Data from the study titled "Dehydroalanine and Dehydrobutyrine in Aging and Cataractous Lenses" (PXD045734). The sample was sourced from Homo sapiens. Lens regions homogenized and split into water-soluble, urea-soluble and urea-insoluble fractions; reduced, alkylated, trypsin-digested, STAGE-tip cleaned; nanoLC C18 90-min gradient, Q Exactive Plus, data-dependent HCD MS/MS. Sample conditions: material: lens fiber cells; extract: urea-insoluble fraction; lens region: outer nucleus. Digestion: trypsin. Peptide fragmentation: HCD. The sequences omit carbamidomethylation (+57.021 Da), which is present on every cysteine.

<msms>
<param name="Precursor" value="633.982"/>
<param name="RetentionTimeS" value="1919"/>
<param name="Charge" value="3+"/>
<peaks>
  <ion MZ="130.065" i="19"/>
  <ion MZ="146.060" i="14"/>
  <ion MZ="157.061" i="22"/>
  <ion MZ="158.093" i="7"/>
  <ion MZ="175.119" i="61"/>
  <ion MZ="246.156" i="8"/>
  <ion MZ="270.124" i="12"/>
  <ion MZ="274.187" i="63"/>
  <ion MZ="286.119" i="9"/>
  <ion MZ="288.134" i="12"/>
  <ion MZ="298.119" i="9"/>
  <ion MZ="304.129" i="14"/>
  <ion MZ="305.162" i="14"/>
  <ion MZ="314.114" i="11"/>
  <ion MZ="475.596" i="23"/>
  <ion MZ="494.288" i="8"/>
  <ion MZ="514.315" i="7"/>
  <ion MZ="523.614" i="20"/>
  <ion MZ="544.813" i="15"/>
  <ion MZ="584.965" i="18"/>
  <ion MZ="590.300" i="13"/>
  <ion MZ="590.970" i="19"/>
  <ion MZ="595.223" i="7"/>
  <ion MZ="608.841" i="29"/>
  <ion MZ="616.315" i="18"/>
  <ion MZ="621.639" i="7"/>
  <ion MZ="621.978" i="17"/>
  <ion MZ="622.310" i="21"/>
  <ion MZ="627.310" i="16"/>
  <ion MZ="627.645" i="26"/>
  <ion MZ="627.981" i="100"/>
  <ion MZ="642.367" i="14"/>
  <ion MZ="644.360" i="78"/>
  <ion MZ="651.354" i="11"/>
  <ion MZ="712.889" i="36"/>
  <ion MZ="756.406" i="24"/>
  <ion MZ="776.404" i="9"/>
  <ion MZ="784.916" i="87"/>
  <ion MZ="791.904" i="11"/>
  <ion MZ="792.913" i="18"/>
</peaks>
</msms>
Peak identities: 175.12 is y1 +R; 792.91 is y14²⁺; 590.97 is y15³⁺ +W; 158.09 is y1-NH3; 514.32 is y4-NH3; 642.37 is y5-NH3; 298.12 is b2-H2O; 288.13 is a2; 627.98 is p-H2O³⁺
Best match: EWGSHAPTFQ[Deamidated]VQSIRR
Conf.: 35%
Also possible: EWGSHAPTFQVQ[Deamidated]SIRR 15%
The peaks do not settle the modification site.